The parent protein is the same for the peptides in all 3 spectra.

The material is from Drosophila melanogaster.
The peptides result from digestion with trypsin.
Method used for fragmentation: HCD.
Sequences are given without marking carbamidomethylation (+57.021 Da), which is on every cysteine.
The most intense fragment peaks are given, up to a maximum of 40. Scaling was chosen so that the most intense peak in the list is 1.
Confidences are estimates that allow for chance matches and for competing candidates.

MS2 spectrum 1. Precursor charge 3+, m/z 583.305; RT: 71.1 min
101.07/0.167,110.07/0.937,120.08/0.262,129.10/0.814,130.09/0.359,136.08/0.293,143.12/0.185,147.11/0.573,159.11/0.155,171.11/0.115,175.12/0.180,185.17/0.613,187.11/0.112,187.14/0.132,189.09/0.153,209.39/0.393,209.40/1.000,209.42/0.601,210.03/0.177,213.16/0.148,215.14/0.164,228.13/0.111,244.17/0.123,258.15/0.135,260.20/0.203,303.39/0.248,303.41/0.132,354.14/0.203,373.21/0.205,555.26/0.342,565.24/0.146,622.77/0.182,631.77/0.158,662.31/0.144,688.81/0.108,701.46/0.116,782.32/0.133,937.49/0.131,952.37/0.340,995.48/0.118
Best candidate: SEHWNQHQSQLIIK
Certainty: very high, 99%
Other candidates: nothing close
Peak labels:
101.07/0.167 (Imm-Q),110.07/0.937 (Imm-H),120.08/0.262 (?),129.10/0.814 (y1-H2O),130.09/0.359 (y1-NH3),136.08/0.293 (?),143.12/0.185 (?),147.11/0.573 (y1),159.11/0.155 (?),171.11/0.115 (?),175.12/0.180 (?),185.17/0.613 (?),187.11/0.112 (?),187.14/0.132 (y3++),189.09/0.153 (a2),209.39/0.393 (?),209.40/1.000 (?),209.42/0.601 (?),210.03/0.177 (?),213.16/0.148 (?),215.14/0.164 (?),228.13/0.111 (?),244.17/0.123 (?),258.15/0.135 (?),260.20/0.203 (y2),303.39/0.248 (?),303.41/0.132 (?),354.14/0.203 (b3),373.21/0.205 (?),555.26/0.342 (?),565.24/0.146 (?),622.77/0.182 (b10-H2O++),631.77/0.158 (b10++),662.31/0.144 (?),688.81/0.108 (?),701.46/0.116 (y6),782.32/0.133 (b6),937.49/0.131 (?),952.37/0.340 (?),995.48/0.118 (?)

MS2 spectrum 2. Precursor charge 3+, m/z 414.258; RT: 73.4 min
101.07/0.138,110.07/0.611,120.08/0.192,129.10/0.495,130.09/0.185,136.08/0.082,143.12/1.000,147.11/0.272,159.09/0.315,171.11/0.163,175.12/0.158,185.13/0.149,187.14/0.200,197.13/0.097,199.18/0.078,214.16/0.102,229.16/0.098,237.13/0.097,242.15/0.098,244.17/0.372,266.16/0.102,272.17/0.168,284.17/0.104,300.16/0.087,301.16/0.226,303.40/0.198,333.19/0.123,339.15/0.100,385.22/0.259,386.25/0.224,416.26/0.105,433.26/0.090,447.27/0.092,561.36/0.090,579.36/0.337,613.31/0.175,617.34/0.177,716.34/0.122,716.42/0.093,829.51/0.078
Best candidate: GIQLIHPVVHK
Certainty: very high, 99%
Other candidates: nothing close
Peak labels:
101.07/0.138 (Imm-Q),110.07/0.611 (Imm-H),120.08/0.192 (?),129.10/0.495 (y1-H2O),130.09/0.185 (y1-NH3),136.08/0.082 (?),143.12/1.000 (a2),147.11/0.272 (y1),159.09/0.315 (?),171.11/0.163 (b2),175.12/0.158 (?),185.13/0.149 (?),187.14/0.200 (?),197.13/0.097 (?),199.18/0.078 (?),214.16/0.102 (?),229.16/0.098 (?),237.13/0.097 (?),242.15/0.098 (?),244.17/0.372 (?),266.16/0.102 (y2-H2O),272.17/0.168 (?),284.17/0.104 (y2),300.16/0.087 (?),301.16/0.226 (?),303.40/0.198 (?),333.19/0.123 (?),339.15/0.100 (?),385.22/0.259 (?),386.25/0.224 (?),416.26/0.105 (?),433.26/0.090 (int(HPVV)),447.27/0.092 (int(IHPV)),561.36/0.090 (?),579.36/0.337 (y5),613.31/0.175 (?),617.34/0.177 (?),716.34/0.122 (?),716.42/0.093 (y6),829.51/0.078 (y7)

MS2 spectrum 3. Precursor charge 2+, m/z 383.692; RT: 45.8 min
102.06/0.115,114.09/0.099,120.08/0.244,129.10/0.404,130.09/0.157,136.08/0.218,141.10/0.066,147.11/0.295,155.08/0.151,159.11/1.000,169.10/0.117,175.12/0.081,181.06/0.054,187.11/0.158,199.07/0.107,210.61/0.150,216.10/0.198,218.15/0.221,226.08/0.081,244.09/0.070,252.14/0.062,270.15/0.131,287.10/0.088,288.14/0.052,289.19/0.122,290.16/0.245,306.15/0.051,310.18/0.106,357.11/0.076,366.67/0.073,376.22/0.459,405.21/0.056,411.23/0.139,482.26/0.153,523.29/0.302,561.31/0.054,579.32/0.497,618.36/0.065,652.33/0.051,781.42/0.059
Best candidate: NEFSAAK
Certainty: very high, 99%
Other candidates: nothing close
Peak labels:
102.06/0.115 (Imm-E),114.09/0.099 (?),120.08/0.244 (Imm-F),129.10/0.404 (y1-H2O),130.09/0.157 (y1-NH3),136.08/0.218 (?),141.10/0.066 (?),147.11/0.295 (y1),155.08/0.151 (?),159.11/1.000 (?),169.10/0.117 (?),175.12/0.081 (?),181.06/0.054 (?),187.11/0.158 (?),199.07/0.107 (?),210.61/0.150 (?),216.10/0.198 (a2),218.15/0.221 (y2),226.08/0.081 (b2-H2O),244.09/0.070 (b2),252.14/0.062 (?),270.15/0.131 (?),287.10/0.088 (?),288.14/0.052 (int(FSA-H2O)),289.19/0.122 (y3),290.16/0.245 (?),306.15/0.051 (int(FSA)),310.18/0.106 (?),357.11/0.076 (?),366.67/0.073 (?),376.22/0.459 (y4),405.21/0.056 (?),411.23/0.139 (?),482.26/0.153 (?),523.29/0.302 (y5),561.31/0.054 (?),579.32/0.497 (?),618.36/0.065 (?),652.33/0.051 (y6),781.42/0.059 (?)

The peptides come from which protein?
GH04973p (Dmel\CG10194, Q9VIV6).

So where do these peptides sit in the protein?
NEFSAAK (71-77), GIQLIHPVVHK (266-276), SEHWNQHQSQLIIK (322-335).

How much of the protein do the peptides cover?
9% of the sequence (32 out of 351 residues).